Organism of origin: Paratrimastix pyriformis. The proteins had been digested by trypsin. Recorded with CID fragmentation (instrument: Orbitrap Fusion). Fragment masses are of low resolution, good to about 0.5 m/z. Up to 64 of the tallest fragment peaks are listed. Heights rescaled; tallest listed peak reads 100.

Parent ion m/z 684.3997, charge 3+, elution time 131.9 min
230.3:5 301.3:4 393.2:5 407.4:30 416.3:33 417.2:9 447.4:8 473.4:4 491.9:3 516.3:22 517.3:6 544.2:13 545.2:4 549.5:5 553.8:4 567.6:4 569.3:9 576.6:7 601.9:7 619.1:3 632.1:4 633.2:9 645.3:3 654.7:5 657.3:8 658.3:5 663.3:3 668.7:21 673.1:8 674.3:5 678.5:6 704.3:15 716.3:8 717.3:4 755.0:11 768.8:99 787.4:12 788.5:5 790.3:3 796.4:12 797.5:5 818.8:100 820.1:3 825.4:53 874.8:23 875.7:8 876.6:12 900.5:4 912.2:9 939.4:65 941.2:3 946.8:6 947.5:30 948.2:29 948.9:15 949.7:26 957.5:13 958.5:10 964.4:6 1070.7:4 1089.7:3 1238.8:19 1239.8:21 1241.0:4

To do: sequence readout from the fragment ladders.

The precursor m/z of 684.3997 at charge 3+ translates to a neutral mass of 2050.177 Da.

y ladder, read from the C-terminal end, beginning with water plus a proton (19.018):
y 516.3: +497.3 = a gap, left open
y 645.3: +129.0 = E
y 716.3: +71.0 = A
y 787.4: +71.1 = A
y 900.5: +113.1 = L/I
y 957.5: +57.0 = G
y 1070.7: +113.2 = L/I
y 1238.8: +168.1 = tentatively A + P, order unknown
Remaining mass between the last y ion and MH+: 812.4 = a gap, left open

b ladder, starting at 1.007 for a proton, read from the N-terminus:
b1 301.3: +300.3 = A with the terminal +229.16
b2 416.3: +115.0 = D
b3 473.4: +57.1 = G
b4 544.2: +70.8 = A
b5 657.3: +113.1 = L/I

From b 657.3, y 1238.8 and the neutral mass: 156.1 = R

Result: (+229.16)-ADGALR[gap 168.1]LGLAAE[gap 497.3], incomplete where a mass is shown. Any L could be I.

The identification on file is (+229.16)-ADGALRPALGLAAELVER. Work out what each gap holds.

- PA: calculated 168.090, observed 168.1
- LVER: calculated 497.296, observed 497.3
Total: 2050.174 Da calculated, 2050.177 Da from the precursor.

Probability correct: 99%
Fragment assignments:
b1	301.3
b6 2+	407.4
b2	416.3
b2 iso1	417.2
b3	473.4
y4	516.3
y4 iso1	517.3
b4	544.2
b4 iso1	545.2
b11 2+	633.2
y5	645.3
b5	657.3
b12 2+	668.7
b13 2+	704.3
y6	716.3
y6 iso1	717.3
b14 2+	768.8
y7	787.4
y7 iso1	788.5
b6-NH3	796.4
b6-NH3 iso1	797.5
y16 2+	818.8
b15 2+	825.4
b16 2+	874.8
y8	900.5
b17 2+	939.4
y9	957.5
b8-NH3	964.4
y10	1070.7
y12	1238.8